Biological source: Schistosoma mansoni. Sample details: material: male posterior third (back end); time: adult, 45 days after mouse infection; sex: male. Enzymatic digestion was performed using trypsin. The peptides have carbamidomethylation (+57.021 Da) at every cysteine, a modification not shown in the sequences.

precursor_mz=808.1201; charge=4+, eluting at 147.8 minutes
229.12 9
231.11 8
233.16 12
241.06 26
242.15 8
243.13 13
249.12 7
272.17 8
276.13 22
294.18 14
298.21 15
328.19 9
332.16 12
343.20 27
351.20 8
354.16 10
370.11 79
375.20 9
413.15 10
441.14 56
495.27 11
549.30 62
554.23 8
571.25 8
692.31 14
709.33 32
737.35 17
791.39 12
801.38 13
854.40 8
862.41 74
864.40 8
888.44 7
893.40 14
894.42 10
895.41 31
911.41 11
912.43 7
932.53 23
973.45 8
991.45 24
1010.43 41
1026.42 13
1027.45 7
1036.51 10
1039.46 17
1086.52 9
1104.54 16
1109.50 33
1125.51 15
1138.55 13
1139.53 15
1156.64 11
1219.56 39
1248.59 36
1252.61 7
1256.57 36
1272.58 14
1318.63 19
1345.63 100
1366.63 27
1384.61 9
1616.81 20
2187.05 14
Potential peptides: none found
Measured neutral mass: 3228.451 Da